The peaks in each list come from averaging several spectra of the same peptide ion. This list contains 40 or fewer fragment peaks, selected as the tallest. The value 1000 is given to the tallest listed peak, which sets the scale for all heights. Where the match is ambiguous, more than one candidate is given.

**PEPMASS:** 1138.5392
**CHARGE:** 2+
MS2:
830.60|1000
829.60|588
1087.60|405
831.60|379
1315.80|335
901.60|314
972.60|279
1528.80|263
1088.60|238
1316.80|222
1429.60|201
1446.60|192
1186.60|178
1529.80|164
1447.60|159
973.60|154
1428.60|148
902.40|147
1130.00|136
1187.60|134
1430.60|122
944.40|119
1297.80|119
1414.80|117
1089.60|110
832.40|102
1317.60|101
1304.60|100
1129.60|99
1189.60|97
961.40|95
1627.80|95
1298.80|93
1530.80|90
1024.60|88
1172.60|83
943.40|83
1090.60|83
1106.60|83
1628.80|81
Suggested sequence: TQM(ox)SGQVNVEVDAAPQEDLTK (90%)
Mods: oxidation on M3
Calculated monoisotopic mass: 2275.0638 Da
Cleavages seen: 9 of 20
Residues the ladder does not order: T1-Q6, P15-K21
Matched peaks:
* 830.60 = y7+
* 1087.60 = y10+
* 831.60 = y7+ M+1
* 1315.80 = y12+
* 901.60 = y8+
* 972.60 = y9+
* 1528.80 = y14+
* 1088.60 = y10+ M+1
* 1316.80 = y12+ M+1
* 1446.60 = b14+
* 1186.60 = y11+
* 1529.80 = y14+ M+1
* 1447.60 = b14+ M+1
* 973.60 = y9+ M+1
* 1428.60 = b14-H2O+
* 902.40 = y8+ M+1
* 1187.60 = y11+ M+1
* 944.40 = b9-NH3+
* 1297.80 = y12-H2O+
* 1414.80 = y13+
* 1304.60 = b12+
* 1129.60 = parent-H2O++
* 1189.60 = b11+
* 961.40 = b9+
* 1627.80 = y15+
* 1298.80 = y12-H2O+ M+1
* 1172.60 = b11-NH3+
* 943.40 = b9-H2O+
* 1628.80 = y15+ M+1

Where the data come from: The origin of the sample is Danio rerio. The technique used to fragment the peptides was CID. Fragment m/z values are accurate only to about 0.5.